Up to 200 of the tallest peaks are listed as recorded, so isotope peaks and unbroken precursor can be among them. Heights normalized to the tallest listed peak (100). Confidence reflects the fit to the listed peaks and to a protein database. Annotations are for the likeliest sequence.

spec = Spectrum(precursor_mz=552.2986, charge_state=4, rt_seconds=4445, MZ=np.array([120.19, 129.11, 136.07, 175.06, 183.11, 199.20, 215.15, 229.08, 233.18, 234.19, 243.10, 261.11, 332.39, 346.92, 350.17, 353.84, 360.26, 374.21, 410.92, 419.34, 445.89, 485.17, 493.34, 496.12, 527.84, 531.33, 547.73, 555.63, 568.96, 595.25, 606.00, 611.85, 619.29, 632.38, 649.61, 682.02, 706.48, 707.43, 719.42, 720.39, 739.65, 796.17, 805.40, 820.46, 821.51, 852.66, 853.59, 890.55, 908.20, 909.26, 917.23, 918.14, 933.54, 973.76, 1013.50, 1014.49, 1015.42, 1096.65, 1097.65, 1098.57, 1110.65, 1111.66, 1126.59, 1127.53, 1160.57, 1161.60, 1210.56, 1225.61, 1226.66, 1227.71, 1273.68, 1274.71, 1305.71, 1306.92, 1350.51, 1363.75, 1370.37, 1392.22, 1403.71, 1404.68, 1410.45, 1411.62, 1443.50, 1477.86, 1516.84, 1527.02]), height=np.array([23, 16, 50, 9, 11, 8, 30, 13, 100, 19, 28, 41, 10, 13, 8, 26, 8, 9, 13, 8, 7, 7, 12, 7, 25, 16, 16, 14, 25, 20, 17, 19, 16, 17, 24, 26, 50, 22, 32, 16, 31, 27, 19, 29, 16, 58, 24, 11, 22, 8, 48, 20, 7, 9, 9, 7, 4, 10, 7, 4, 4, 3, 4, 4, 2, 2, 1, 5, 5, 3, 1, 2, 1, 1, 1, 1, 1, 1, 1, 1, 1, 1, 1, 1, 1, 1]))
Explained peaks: 531.33 is y4; 632.38 is y5; 719.42 is y6; 820.46 is y7; 410.92 is y7++; 933.54 is y8; 1096.65 is y9; 1225.61 is y10; 682.02 is y11++; 739.65 is y12++; 493.34 is y12+++; 796.17 is y13++; 852.66 is y14++; 568.96 is y14+++; 917.23 is y15++; 611.85 is y15+++; 973.76 is y16++; 649.61 is y16+++; 261.11 is b2; 374.21 is b3; 1110.65 is b9; 555.63 is b9++; 1273.68 is b10; 129.11 is y1-H2O; 908.20 is y15-H2O++; 243.10 is b2-H2O; 485.17 is b4-H2O; 233.18 is a2; 360.26 is y6++ or y9-H2O+++; 120.19 is imm(F); 136.07 is imm(Y); 720.39 is y6 isotope; 821.51 is y7 isotope; 1097.65 is y9 isotope; 1111.66 is b9 isotope
Assignment: LFLELLDHEYLTSTVREK
Match confidence: firm, 99%
Formula: C101H160N24O31; Theoretical neutral mass: 2205.1681 Da; From protein: Actin filament-associated protein 1 (Afap1, Q80YS6); Species: Mus musculus; Neutral mass: 2205.165 Da; Stretches of unproven order: L1-F2, V15-K18

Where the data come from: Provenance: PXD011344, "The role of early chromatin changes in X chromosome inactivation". The biological source of the sample is Mus musculus. Sample conditions: strain: TX1072 female embryonic stem cell line or derived clone; material: embryonic stem cell nuclear extract; extract: anti-FLAG immunoprecipitation, on-bead digest. Protease for the digest: trypsin. Mass spectrometer Orbitrap Fusion, fragmentation HCD. Fragments were measured at unit resolution, so match them within 0.5 m/z.